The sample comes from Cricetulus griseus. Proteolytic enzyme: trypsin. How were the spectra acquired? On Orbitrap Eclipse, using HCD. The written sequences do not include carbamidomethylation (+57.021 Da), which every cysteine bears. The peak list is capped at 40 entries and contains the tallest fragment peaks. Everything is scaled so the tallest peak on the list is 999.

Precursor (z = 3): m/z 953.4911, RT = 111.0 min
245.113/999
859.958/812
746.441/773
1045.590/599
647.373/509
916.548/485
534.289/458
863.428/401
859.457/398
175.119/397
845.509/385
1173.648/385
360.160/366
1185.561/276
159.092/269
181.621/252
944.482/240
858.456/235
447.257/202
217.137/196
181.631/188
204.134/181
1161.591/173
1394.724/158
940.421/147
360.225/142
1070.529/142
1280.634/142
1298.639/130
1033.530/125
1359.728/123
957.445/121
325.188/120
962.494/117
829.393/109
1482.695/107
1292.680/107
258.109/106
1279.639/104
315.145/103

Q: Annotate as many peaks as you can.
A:
| m/z | ion |
|---|---|
| 746.441 | y8 |
| 1045.590 | y11 |
| 647.373 | y7 |
| 916.548 | y10 |
| 534.289 | y6 |
| 845.509 | y9 |
| 1173.648 | y12 |
| 360.160 | b3 |
| 1185.561 | b10 |
| 159.092 | immonium W |
| 447.257 | y5 |
| 217.137 | a2 |
| 204.134 | y2 |
| 940.421 | b8-NH3 |
| 360.225 | y4 |
| 1070.529 | b9 |
| 1280.634 | b11-H2O |
| 1298.639 | b11 |
| 1359.728 | y13 |
| 957.445 | b8 |
| 829.393 | b7 |
| 1482.695 | b13-NH3 |
| 258.109 | internal-QE |
| 315.145 | internal-WQ |

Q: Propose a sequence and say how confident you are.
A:
- MLDINNQQLDLSNWQEAVVLSSGVGK (high)

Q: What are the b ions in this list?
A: b3, b7, b8, b9, b10 and b11.